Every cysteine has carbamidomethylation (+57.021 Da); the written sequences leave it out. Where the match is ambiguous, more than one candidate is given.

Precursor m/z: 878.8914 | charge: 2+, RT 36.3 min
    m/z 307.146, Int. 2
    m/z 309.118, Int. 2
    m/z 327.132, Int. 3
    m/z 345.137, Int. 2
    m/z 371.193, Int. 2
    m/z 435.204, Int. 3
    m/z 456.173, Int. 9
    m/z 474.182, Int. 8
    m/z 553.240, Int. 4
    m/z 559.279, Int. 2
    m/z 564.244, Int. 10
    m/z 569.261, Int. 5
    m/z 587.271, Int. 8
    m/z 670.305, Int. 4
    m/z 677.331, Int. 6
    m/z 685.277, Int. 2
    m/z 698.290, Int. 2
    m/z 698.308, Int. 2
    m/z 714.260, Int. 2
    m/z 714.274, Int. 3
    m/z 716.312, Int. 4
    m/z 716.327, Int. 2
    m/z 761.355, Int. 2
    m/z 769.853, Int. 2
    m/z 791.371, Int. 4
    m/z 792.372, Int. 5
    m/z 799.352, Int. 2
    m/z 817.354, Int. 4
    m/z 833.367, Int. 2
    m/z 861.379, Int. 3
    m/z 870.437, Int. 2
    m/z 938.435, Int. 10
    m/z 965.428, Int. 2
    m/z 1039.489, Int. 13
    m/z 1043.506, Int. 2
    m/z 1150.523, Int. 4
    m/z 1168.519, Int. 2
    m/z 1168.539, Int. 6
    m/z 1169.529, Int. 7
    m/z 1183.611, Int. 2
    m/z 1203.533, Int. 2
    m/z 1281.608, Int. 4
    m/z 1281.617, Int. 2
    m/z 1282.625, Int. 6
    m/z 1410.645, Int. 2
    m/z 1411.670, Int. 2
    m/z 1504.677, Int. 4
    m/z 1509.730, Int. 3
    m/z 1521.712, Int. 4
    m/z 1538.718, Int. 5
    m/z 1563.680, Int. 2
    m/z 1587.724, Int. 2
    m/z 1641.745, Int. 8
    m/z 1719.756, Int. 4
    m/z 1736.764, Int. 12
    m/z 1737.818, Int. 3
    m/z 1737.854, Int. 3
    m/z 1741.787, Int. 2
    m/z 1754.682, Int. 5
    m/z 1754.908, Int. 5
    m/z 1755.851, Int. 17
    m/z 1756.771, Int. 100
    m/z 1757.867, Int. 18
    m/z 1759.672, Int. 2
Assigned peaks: 670.305 y5; 833.367 y6; 1043.506 y8; 1203.533 y9; 1504.677 y12; 1641.745 y13; 714.274 b6; 1756.771 precursor
Best hit: DHMGICPLYHGWDR
Estimated probability: 90%
Competing matches: none
Elemental formula: C77H109N23O21S2
Calculated monoisotopic mass: 1755.7610 Da
Cleavages seen: 6 of 13
Neutral mass: 1755.768 Da
Residues the ladder does not order: M3-I5, P7-L8, H10-R14
Likely co-fragmented peptide: ESQEIETFNLEQCK, 2+, precursor 877.90. Ions: 307.146 y2; 435.204 y3; 474.182 b4; 564.244 y4; 587.271 b5; 677.331 y5; 716.312 b6; 791.371 y6; 817.354 b7; 938.435 y7; 1039.489 y8; 1281.617 y10; 1538.718 y12

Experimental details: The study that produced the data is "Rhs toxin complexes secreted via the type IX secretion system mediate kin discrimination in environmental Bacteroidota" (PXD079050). Sample organism: Chryseobacterium nematophagum. Sample details: material: culture supernatant (secreted proteins); time: overnight culture; extract: TCA precipitation. Digestion: trypsin. Data were collected on timsTOF HT.